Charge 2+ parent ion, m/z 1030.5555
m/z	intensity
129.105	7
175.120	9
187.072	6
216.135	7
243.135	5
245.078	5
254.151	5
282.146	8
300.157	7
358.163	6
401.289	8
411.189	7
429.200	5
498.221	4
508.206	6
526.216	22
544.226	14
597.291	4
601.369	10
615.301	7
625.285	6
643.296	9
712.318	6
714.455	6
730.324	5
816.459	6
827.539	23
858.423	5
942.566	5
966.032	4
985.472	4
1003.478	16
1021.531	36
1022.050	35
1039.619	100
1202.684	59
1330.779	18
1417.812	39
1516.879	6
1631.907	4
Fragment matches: y1 +R = 175.120 | y3 +LL = 401.289 | y5 +AE = 601.369 | y6 +I = 714.455 | y7 +L = 827.539 | y8 +D = 942.566 | y9 +P = 1039.619 | y10 +Y = 1202.684 | y11 +K = 1330.779 | y12 +S = 1417.812 | y13 +V = 1516.879 | y14 +D = 1631.907 | y14++ = 816.459 | y17++ +GLE = 966.032 | b2 +EG = 187.072 | b3 +L = 300.157 | b4 +E = 429.200 | b5 +D = 544.226 | b6 +V = 643.296 | b7 +S = 730.324 | b8 +K = 858.423 | b3-H2O = 282.146 | b4-H2O = 411.189 | b5-H2O = 526.216 | b6-H2O = 625.285 | b7-H2O = 712.318 | b9-H2O = 1003.478 | a6 = 615.301 | precursor-NH3++ = 1022.050 | int SK = 216.135 | int LE = 243.135 | int ED = 245.078 | int LED = 358.163
Potential peptides: {"EGLEDVSKYPDLIAELLR": 0.99}
Chemical formula: C92H150N22O31
Monoisotopic mass: 2059.0837 Da
Bonds covered: 15 of 17
Order taken from the database: A14-E15

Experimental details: The biological material was derived from Homo sapiens. The method of fragmentation was HCD.